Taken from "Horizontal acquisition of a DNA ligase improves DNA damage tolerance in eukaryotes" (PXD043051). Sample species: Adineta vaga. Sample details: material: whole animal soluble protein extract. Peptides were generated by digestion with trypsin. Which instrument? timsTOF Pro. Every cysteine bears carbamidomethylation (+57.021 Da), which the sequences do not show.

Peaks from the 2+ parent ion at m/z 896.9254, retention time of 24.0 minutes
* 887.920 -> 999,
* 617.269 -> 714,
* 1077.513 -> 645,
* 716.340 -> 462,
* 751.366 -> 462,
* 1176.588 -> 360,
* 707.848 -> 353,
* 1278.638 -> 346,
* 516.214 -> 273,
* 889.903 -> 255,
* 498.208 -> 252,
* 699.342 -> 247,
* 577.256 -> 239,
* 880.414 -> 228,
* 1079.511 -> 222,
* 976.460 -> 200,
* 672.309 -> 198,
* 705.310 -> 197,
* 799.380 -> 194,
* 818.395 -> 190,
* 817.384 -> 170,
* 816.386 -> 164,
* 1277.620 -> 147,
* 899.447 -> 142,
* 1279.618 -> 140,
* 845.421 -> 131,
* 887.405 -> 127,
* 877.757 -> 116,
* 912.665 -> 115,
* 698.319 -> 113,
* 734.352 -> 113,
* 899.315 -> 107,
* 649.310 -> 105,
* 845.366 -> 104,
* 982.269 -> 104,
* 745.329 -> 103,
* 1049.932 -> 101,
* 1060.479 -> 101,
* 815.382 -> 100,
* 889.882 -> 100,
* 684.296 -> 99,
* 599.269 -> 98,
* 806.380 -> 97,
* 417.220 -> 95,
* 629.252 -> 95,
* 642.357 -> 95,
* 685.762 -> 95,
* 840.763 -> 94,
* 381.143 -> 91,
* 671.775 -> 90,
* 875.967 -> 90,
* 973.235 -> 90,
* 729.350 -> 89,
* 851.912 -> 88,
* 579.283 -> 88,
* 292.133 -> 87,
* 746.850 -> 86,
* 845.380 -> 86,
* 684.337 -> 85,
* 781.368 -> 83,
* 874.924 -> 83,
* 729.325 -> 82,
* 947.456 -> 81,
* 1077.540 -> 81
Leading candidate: YQSHTVTSALQCAGNR
ID confidence: very strong
Runners-up: none
Bonds covered: 11 of 15
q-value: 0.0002
Order not fixed by the main ion series: S8-A9, A13-R16
Fragment matches: 887.920 is p-H2O++ | 617.269 is b5 | 1077.513 is y10 | 716.340 is b6 | 751.366 is y14++ | 1176.588 is y11 | 707.848 is y13++ | 516.214 is b4 | 498.208 is b4-H2O | 699.342 is y13-NH3++ | 577.256 is y5 | 976.460 is y9 | 705.310 is y6 | 799.380 is b7-H2O | 818.395 is y7 | 817.384 is b7 | 1277.620 is y12 | 887.405 is b8-NH3 | 698.319 is b6-H2O | 1060.479 is y10-NH3 | 815.382 is y15++ | 599.269 is b5-H2O | 806.380 is y15-H2O++ | 417.220 is y4 | 292.133 is b2